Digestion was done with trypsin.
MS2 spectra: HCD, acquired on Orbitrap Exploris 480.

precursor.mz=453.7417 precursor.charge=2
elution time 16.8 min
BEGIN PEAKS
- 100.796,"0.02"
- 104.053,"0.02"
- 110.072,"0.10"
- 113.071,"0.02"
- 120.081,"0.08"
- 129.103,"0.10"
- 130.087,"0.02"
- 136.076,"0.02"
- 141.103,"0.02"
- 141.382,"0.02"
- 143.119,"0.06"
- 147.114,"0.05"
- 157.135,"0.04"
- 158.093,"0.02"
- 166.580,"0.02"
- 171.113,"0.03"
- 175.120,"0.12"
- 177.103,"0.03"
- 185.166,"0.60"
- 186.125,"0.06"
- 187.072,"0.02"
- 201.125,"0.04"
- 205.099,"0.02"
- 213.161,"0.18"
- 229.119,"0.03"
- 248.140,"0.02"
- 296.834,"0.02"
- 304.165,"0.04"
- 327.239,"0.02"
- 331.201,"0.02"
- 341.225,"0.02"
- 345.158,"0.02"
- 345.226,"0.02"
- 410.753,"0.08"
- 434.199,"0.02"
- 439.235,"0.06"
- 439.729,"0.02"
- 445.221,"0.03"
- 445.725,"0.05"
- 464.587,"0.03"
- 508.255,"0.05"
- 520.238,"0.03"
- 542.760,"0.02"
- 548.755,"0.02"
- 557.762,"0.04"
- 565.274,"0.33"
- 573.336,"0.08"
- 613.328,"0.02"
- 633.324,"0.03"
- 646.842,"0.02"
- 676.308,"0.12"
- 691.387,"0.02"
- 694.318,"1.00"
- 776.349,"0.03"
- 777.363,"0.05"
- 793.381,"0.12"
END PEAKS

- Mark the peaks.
  694.318 y6+, 185.166 a2+, 565.274 y5+, 213.161 b2+, 676.308 y6-H2O+, 793.381 y7+, 175.120 y1+, 120.081 immonium F, 508.255 y4+, 304.165 y2+, 201.125 VE-CO internal, 177.103 GF-CO internal, 445.221 prec-NH3++, 229.119 VE internal, 205.099 GF internal, 434.199 y3-NH3+, 158.093 y1-NH3+, 187.072 EG internal

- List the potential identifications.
  LVEGGFER
P(correct): 0.99

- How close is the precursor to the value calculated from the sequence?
  Calculated m/z 453.7376 implies an error of +9.0 ppm.

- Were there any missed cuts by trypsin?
  No.

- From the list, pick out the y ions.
  y1, y2, y4, y5, y6 and y7.

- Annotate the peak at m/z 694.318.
  At m/z 694.318 the ion is y6+, which denotes the last 6 residues (EGGFER), charge 1+.